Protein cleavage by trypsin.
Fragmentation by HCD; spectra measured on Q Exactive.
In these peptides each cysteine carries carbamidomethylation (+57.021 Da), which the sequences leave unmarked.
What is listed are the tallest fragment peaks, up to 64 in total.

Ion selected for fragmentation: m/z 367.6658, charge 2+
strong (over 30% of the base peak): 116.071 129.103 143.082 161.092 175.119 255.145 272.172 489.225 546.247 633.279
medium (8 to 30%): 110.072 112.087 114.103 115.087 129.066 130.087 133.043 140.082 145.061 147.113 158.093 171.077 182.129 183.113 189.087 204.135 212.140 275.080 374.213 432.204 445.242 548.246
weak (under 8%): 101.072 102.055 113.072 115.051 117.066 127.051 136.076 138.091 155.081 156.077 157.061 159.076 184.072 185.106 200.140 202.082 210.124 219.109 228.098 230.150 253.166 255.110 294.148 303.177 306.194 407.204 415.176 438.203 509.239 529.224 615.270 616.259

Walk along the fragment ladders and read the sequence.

Neutral mass 733.317 Da (precursor m/z 367.6658, 2+).

y series, reading in from the C-terminus, initial value water plus a proton (19.018):
y1 175.119: +156.101 = R
y2 272.172: +97.053 = P
y3 432.204: +160.032 = C(+57.02)
y4 489.225: +57.021 = G
y5 546.247: +57.022 = G
y6 633.279: +87.032 = S
Step from the final y ion to the whole peptide (MH+): 101.05 = T

Peptide: TSGGCPR | calculated mass: 733.318 Da.

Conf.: 0.99
Assignments: 112.09: Imm-R-NH3 | 115.05: GG internal | 117.07: SG-CO internal | 127.05: SG-H2O internal | 133.04: Imm-C(cam) | 145.06: SG internal | 158.09: y_1-NH3 | 161.09: a_2 | 171.08: b_2-H2O | 175.12: y_1 | 184.07: SGG-H2O internal | 189.09: b_2 | 202.08: SGG internal | 228.10: b_3-H2O | 255.15: y_2-NH3 | 272.17: y_2 | 275.08: GGC internal | 415.18: y_3-NH3 | 432.20: y_3 | 489.23: y_4 | 529.22: y_5-NH3 | 546.25: y_5 | 615.27: y_6-H2O | 633.28: y_6